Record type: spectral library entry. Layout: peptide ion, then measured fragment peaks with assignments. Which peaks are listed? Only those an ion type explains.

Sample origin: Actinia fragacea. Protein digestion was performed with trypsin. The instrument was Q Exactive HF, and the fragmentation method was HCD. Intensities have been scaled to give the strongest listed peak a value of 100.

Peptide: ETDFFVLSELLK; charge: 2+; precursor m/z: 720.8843
1210.6632[12] y10
1095.6356[8] y9
948.5715[40] y8
801.5046[46] y7
702.4363[40] y6
622.2445[8] b5-H2O
589.3529[25] y5
502.3222[8] y4
475.1797[19] b4-H2O
443.2462[10] internal LSEL
410.1685[6] internal DFF
373.2787[10] y3
346.1224[15] b3
330.1640[14] internal LSE
328.1127[21] b3-H2O
260.1956[9] y2
243.1332[6] internal EL
231.0971[6] b2
213.0862[12] b2-H2O
203.1017[8] a2
201.1222[14] internal LS
173.1277[7] internal LS-CO
147.1119[12] y1
130.0854[6] y1-NH3
129.1019[10] y1-H2O
120.0805[100] immonium F
102.0550[6] a1
Probability: 99%

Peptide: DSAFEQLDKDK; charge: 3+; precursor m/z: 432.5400
875.4418[27] y7
857.4311[12] y7-H2O
746.3973[17] y6
729.3764[19] y6-NH3
618.3429[24] y5
547.2756[11] y9++
511.7579[27] y8++
505.2590[21] y4
438.2206[10] y7++
429.2194[20] y7-H2O++
390.2322[20] y3
262.1381[34] y2
256.0914[12] b3-H2O
203.0650[21] b2
185.0548[23] b2-H2O
175.0704[57] a2
147.1120[27] y1
130.0856[16] y1-NH3
129.1017[40] y1-H2O
120.0804[100] immonium F
102.0547[11] immonium E
101.0708[23] immonium Q
Probability: 99%

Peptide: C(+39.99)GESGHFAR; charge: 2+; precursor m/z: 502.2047
829.2853[4] b8
758.2513[8] b7
730.2577[6] a7
674.3332[53] y6
611.1838[26] b6
587.3011[55] y5
583.1897[30] a6
530.2807[37] y4
513.2554[4] y4-NH3
493.1986[26] precursor-H2O++
430.7017[5] y8++
417.1069[6] b4
399.0951[7] b4-H2O
393.2223[100] y3
393.1871[10] y7-H2O++
337.6704[40] y6++
330.0739[26] b3
302.0793[12] a3
294.1547[22] y5++
282.1184[6] internal SGH
265.6440[51] y4++
246.1550[49] y2
201.0321[19] b2
195.0869[7] internal GH
175.1182[68] y1
173.0373[9] a2
167.0919[8] internal GH-CO
158.0918[10] y1-NH3
112.0868[8] immonium R-NH3
110.0711[58] immonium H
102.0549[40] immonium E
Probability: 90%

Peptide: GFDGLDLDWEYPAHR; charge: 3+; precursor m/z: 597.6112
1301.5846[4] y10
1186.5607[3] y9
1073.4791[15] y8
958.4514[14] y7
772.3718[14] y6
643.3288[19] y5
480.2672[29] y4
479.7290[3] y7++
463.2412[2] y4-NH3
401.1668[8] internal DGLD
383.2141[3] y3
344.1457[2] internal DLD
320.1246[3] b3
316.1299[2] internal WE
312.1771[3] y2
302.1136[2] b3-H2O
286.1399[9] internal DGL
263.1030[2] internal FD
240.6380[3] y4++
229.1185[6] internal LD
205.0975[13] b2
201.1238[5] internal LD-CO
177.1024[55] a2
175.1192[8] y1
171.1131[3] internal GL
159.0919[7] immonium W
143.1182[4] internal GL-CO
136.0759[11] immonium Y
120.0811[100] immonium F
110.0717[5] immonium H
102.0554[7] immonium E
Probability: 99%